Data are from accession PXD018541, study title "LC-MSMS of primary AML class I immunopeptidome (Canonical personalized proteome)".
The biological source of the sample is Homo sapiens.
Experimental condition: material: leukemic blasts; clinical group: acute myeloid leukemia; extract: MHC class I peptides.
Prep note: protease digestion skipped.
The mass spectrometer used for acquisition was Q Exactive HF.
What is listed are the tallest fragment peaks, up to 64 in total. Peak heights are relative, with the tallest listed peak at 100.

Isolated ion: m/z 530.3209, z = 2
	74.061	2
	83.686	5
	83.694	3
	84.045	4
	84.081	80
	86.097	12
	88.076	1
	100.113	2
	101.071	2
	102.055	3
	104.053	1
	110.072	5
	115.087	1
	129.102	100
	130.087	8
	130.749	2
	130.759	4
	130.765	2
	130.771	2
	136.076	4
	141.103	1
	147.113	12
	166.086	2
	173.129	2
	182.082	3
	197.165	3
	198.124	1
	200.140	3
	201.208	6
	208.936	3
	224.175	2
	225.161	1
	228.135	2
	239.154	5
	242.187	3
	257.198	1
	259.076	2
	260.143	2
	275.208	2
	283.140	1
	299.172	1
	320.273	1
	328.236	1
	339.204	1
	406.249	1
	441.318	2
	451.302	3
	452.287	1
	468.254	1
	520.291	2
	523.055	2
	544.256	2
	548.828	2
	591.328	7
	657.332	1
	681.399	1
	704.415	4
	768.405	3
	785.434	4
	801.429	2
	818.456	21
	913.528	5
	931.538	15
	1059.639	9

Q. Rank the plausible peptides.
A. KLNIANMKK
ID confidence: firm, 99%

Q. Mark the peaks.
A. 147.113 = y1, 275.208 = y2, 406.249 = y3, 520.291 = y4, 591.328 = y5, 704.415 = y6, 818.456 = y7, 931.538 = y8, 242.187 = b2, 785.434 = b7, 913.528 = b8, 129.102 = y1-H2O, 130.087 = y1-NH3, 257.198 = y2-H2O, 801.429 = y7-NH3, 224.175 = b2-H2O, 225.161 = b2-NH3, 339.204 = b3-NH3, 451.302 = b4-H2O, 452.287 = b4-NH3, 768.405 = b7-NH3, 328.236 = a3, 1059.639 = precursor, 299.172 = int NIA, 84.081 = imm. K-NH3, 86.097 = imm. L/I, 104.053 = imm. M

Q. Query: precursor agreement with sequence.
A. Referenced to the computed m/z of 530.3208, the error is +0.2 ppm.